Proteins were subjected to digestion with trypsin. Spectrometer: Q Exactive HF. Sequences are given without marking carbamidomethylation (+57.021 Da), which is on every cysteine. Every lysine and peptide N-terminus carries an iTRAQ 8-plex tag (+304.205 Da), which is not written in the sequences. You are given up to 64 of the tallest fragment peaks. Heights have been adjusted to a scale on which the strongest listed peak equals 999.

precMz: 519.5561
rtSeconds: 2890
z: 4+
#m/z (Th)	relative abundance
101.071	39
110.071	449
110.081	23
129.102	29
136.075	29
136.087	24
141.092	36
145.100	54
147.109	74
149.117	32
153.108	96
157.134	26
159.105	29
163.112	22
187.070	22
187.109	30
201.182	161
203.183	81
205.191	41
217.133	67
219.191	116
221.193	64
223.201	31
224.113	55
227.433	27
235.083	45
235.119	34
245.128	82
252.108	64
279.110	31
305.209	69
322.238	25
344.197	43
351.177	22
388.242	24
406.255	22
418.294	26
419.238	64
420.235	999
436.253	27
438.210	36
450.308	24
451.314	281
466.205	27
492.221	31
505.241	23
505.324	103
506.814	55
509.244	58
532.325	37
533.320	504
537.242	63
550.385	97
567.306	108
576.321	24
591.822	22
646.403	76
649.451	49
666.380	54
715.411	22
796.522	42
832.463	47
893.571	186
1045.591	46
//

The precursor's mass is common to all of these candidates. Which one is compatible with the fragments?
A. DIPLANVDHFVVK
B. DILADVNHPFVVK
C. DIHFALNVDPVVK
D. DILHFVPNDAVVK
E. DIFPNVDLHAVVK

Candidate B.

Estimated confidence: 99%
Fragment assignments: 420.235 (b1), 533.320 (b2), 110.071 (immonium H), 451.314 (y1), 893.571 (y5), 505.324 (a2), 550.385 (y2), 245.128 (internal PF), 646.403 (b3), 305.209 (intact tag), 217.133 (internal PF-CO), 252.108 (internal NH), 224.113 (internal NH-CO), 649.451 (y3), 832.463 (b5), 1045.591 (b7), 344.197 (internal PFV), 796.522 (y4), 235.119 (internal HP), 466.205 (internal DVNH), 591.822 (b8²⁺), 187.070 (internal AD), 351.177 (internal VNH), 715.411 (y10²⁺)